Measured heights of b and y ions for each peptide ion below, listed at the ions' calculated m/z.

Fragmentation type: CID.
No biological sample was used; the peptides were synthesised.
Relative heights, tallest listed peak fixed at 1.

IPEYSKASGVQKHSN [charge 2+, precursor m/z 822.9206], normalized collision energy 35
340.187:0.094 b3
357.152:0.195 y3
385.201:0.005 y7(2+)
438.727:0.004 b8(2+)
467.237:0.020 b9(2+)
485.247:0.076 y4
503.250:0.070 b4
516.772:0.012 b10(2+)
528.283:0.019 y10(2+)
580.801:0.004 b11(2+)
590.282:0.064 b5
613.305:0.074 y5
644.848:0.130 b12(2+)
653.331:0.230 y12(2+)
712.374:0.040 y6
713.378:0.124 b13(2+)
717.852:0.542 y13(2+)
718.377:0.542 b6
756.894:0.889 b14(2+)
766.379:1.000 y14(2+)
769.395:0.251 y7
789.414:0.145 b7
856.427:0.227 y8
876.446:0.114 b8
927.464:0.305 y9
933.468:0.058 b9
1032.536:0.265 b10
1055.559:0.103 y10
1142.591:0.180 y11
1160.595:0.198 b11
1288.690:0.534 b12
1305.655:0.073 y12
1425.749:0.005 b13
1434.697:0.052 y13
1531.750:0.005 y14

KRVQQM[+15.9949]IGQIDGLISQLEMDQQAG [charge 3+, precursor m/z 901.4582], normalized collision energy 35
275.135:0.012 y3
285.203:0.035 b2
384.272:0.076 b3
394.216:0.034 b6(2+)
403.194:0.030 y4
450.758:0.061 b7(2+)
479.269:0.040 b8(2+)
512.330:0.064 b4
518.221:0.017 y5
543.298:0.125 b9(2+)
599.840:0.117 b10(2+)
640.389:0.055 b5
649.261:0.041 y6
657.353:0.322 b11(2+)
742.406:0.324 b13(2+)
778.304:0.099 y7
787.424:0.075 b6
798.948:1.000 b14(2+)
842.464:0.192 b15(2+)
891.388:0.060 y8
906.493:0.059 b16(2+)
957.530:0.022 b8
963.035:0.091 b17(2+)
1019.446:0.389 y9
1027.557:0.252 b18(2+)
1085.588:0.040 b9
1106.478:0.179 y10
1150.590:0.049 b20(2+)
1198.672:0.031 b10
1214.620:0.437 b21(2+)
1219.562:0.076 y11
1278.649:0.138 b22(2+)
1287.636:0.056 y23(2+)
1313.699:0.478 b11
1332.646:0.016 y12
1370.721:0.091 b12
1389.668:0.027 y13
1483.805:0.006 b13
1504.695:0.027 y14
1617.779:0.014 y15
1802.859:0.008 y17
1915.943:0.004 y18

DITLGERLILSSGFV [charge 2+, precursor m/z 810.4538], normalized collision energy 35
229.118:0.002 b2
265.155:0.034 y2
322.176:0.055 y3
330.166:0.014 b3
393.211:0.006 b7(2+)
409.208:0.093 y4
443.250:0.020 b4
496.240:0.356 y5
496.300:0.356 y9(2+)
500.271:0.012 b5
506.295:0.012 b9(2+)
589.332:0.021 y11(2+)
606.353:0.049 b11(2+)
609.324:0.470 y6
629.314:0.035 b6
645.874:0.047 y12(2+)
649.869:0.024 b12(2+)
678.380:0.178 b13(2+)
696.398:0.080 y13(2+)
722.408:0.095 y7
751.914:0.688 b14(2+)
785.415:0.055 b7
835.492:0.028 y8
898.499:0.107 b8
991.594:0.036 y9
1011.583:0.754 b9
1120.636:0.027 y10
1124.667:1.000 b10
1177.658:0.052 y11
1211.699:0.276 b11
1290.742:0.021 y12
1298.731:0.144 b12
1355.753:0.116 b13
1391.789:0.007 y13
1502.821:0.005 b14
1504.873:0.001 y14

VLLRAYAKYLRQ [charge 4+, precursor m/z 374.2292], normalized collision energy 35
147.076:0.001 y1
213.160:0.043 b2
241.676:0.002 b4(2+)
260.157:0.001 y6(3+)
277.195:0.001 b5(2+)
290.166:0.013 y4(2+)
303.178:0.002 y2
305.864:0.001 b8(3+)
326.244:0.001 b3
338.191:0.001 y8(3+)
354.214:0.001 y5(2+)
358.726:0.001 b6(2+)
360.218:0.002 b9(3+)
390.224:0.013 y9(3+)
416.262:0.005 y3
427.919:1.000 y10(3+)
449.947:0.003 b11(3+)
458.292:0.003 b8(2+)
465.614:0.520 y11(3+)
471.264:0.003 y7(2+)
482.345:0.001 b4
506.782:0.005 y8(2+)
553.382:0.001 b5
579.325:0.010 y4
584.833:0.001 y9(2+)
641.375:0.001 y10(2+)
707.420:0.001 y5
716.445:0.001 b6
787.482:0.001 b7

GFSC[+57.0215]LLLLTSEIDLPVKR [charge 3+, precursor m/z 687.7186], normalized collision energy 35
205.097:0.018 b2
250.171:0.003 y4(2+)
292.129:0.021 b3
303.214:0.001 y2
306.713:0.015 y5(2+)
364.227:0.003 y6(2+)
402.282:0.003 y3
420.769:0.009 y7(2+)
452.160:0.010 b4
485.290:0.012 y8(2+)
499.335:0.025 y4
528.806:0.081 y9(2+)
565.244:0.041 b5
579.330:0.101 y10(2+)
612.419:0.025 y5
635.872:0.137 y11(2+)
678.328:0.055 b6
692.414:0.102 y12(2+)
727.446:0.022 y6
748.956:0.276 y13(2+)
791.412:0.042 b7
805.498:0.313 y14(2+)
840.530:0.019 y7
885.513:0.287 y15(2+)
904.496:0.031 b8
929.029:1.000 y16(2+)
944.018:0.003 b17(2+)
969.573:0.006 y8
1002.564:0.001 y17(2+)
1005.544:0.013 b9
1056.605:0.007 y9
1092.576:0.001 b10
1157.652:0.007 y10
1221.618:0.001 b11
1270.737:0.001 y11
1334.702:0.001 b12
1449.729:0.001 b13
1758.935:0.001 b16

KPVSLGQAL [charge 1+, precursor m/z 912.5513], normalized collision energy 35
325.223:0.067 b3
331.198:0.002 y3
388.219:0.016 y4
412.255:0.075 b4
501.303:0.032 y5
525.340:0.252 b5
582.361:0.185 b6
588.335:0.201 y6
687.404:0.048 y7
710.420:0.575 b7
781.457:1.000 b8
784.456:0.234 y8

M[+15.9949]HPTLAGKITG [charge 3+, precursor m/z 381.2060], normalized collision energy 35
143.054:0.021 b2(2+)
177.087:0.025 y2
209.637:0.004 y4(2+)
238.147:0.071 y5(2+)
242.105:0.027 b4(2+)
273.666:0.879 y6(2+)
285.102:0.354 b2
298.647:0.256 b5(2+)
330.208:0.126 y7(2+)
334.165:1.000 b6(2+)
362.676:0.438 b7(2+)
380.732:0.001 y8(2+)
418.266:0.035 y4
426.723:0.007 b8(2+)
429.258:0.021 y9(2+)
475.287:0.854 y5
483.202:0.206 b4
483.266:0.206 b9(2+)
497.788:0.012 y10(2+)
533.789:0.191 b10(2+)
546.325:0.615 y6
596.286:0.478 b5
659.409:0.012 y7
667.323:0.036 b6
724.345:0.004 b7
760.456:0.002 y8
852.440:0.001 b8